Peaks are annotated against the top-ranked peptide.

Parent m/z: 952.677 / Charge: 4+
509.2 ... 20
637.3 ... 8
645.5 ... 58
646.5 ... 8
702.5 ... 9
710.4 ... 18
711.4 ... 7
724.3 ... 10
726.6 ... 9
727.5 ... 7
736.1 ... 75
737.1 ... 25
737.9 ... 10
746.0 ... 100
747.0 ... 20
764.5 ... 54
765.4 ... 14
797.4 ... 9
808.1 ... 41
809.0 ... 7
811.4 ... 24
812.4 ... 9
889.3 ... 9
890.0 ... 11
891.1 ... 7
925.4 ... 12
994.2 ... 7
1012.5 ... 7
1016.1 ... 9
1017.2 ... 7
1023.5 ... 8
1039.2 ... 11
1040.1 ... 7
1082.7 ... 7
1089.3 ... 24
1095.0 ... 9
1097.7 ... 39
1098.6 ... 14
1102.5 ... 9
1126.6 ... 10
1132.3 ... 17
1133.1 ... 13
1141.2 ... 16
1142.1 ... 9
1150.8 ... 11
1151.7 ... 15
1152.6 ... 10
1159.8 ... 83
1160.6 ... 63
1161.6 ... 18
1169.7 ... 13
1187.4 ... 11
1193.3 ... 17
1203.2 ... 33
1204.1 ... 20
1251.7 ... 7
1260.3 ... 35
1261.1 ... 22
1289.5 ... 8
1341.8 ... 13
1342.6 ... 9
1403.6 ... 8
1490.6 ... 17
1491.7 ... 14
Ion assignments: 509.2 [y5], 637.3 [y6 +Q], 724.3 [y7 +S], 811.4 [y8 +S], 1102.5 [y10 +YQ], 736.1 [y14^2], 764.5 [y15^2 +G], 808.1 [y16^2 +S], 889.3 [y17^2 +Y], 1039.2 [y20^2 +GQN], 1082.7 [y21^2 +S], 1159.8 [y23^2 +PG], 1203.2 [y24^2 +S], 1260.3 [y25^2 +N], 1341.8 [y26^2 +Y], 710.4 [b4], 797.4 [b5 +S], 925.4 [b6 +Q], 1012.5 [b7 +S], 1126.6 [b8 +N], 1289.5 [b9 +Y], 645.5 [b9^2], 1403.6 [b10 +N], 1490.6 [b11 +S], 746.0 [b11^2], 1016.1 [b17^2], 1097.7 [b18^2 +Y], 1141.2 [b19^2 +S], 1169.7 [b20^2 +G], 711.4 [b4 13C], 812.4 [y8 13C], 1491.7 [b11 13C]
Possible sequences:
* (tmtpro)-QGGYSQSNYNSPGSGQNYSGPPSSYQSSQGGYGR [0.99]
Share of listed intensity explained: 64%
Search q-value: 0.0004
Protein match: Interleukin enhancer-binding factor 3 (ILF3, Q12906)
Residues: 850-883
Taxon: Homo sapiens
Neutral mass: 3806.679 Da
Order not shown by the fragments: Q1-Y4, P12-G13, G15-N17, P21-S24, Y25-Q26, G30-R34

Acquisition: Source species: Homo sapiens. Sample details: material: retina (macular punch inferior to fovea); mixed in multiplex: post-mortem interval 12 h and 18 h, 7 donors; fraction: high pH fraction 20% acetonitrile. The digest was prepared with trypsin. Instrument = Orbitrap Eclipse; fragmentation = CID. Fragment masses are of low resolution, good to about 0.5 m/z.